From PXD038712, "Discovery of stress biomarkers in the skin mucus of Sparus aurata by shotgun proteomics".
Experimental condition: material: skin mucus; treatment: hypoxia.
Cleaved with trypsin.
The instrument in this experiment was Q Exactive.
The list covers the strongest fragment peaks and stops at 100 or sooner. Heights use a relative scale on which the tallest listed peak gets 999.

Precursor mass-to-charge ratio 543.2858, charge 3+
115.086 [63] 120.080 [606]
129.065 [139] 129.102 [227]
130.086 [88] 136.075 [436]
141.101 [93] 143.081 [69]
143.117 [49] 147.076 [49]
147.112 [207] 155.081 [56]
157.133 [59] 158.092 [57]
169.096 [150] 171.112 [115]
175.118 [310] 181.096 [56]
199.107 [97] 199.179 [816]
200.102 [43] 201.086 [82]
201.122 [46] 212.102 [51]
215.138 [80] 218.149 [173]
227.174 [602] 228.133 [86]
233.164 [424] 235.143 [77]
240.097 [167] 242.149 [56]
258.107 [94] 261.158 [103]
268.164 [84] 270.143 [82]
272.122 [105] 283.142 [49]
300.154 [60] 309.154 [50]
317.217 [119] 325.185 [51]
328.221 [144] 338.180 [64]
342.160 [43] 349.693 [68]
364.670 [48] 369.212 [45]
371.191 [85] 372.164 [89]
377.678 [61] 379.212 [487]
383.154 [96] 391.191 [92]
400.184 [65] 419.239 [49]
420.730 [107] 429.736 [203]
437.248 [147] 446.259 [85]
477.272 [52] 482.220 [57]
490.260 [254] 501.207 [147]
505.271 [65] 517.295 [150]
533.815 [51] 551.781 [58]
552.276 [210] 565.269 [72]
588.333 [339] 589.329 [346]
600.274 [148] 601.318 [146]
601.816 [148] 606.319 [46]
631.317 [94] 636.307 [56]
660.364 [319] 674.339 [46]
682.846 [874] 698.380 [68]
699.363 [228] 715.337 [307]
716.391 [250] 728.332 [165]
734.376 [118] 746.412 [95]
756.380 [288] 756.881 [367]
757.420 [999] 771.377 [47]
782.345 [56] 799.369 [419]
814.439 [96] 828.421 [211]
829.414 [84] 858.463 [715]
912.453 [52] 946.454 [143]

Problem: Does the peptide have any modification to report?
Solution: No, none.

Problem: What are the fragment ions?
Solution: {"136.075": "immonium Y", "799.369": "b7", "588.333": "y6", "716.391": "y7", "699.363": "y7-NH3", "129.102": "y1-H2O", "147.112": "y1", "218.149": "y2", "728.332": "b6", "517.295": "y5", "600.274": "b5", "501.207": "b4", "317.217": "y3", "272.122": "int. AAE", "372.164": "b3", "130.086": "y1-NH3", "371.191": "int. AAEV", "446.259": "y4", "349.693": "y7-H2O++", "698.380": "y7-H2O", "400.184": "b7++", "300.154": "int. AEV", "782.345": "b7-NH3", "912.453": "b8", "364.670": "b6++", "771.377": "a7", "201.122": "y2-NH3"}

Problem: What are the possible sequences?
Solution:
  YAHEVQALQAAEVAK (secure, 99%)
Probable second peptide in the scan: LITPAVVSER, charge 2, m/z 542.82; its peaks: y1 175.118, b2 227.174, b3 328.221, y3 391.191, y4 490.260, y5 589.329, y6 660.364, y7 757.420, y8 858.463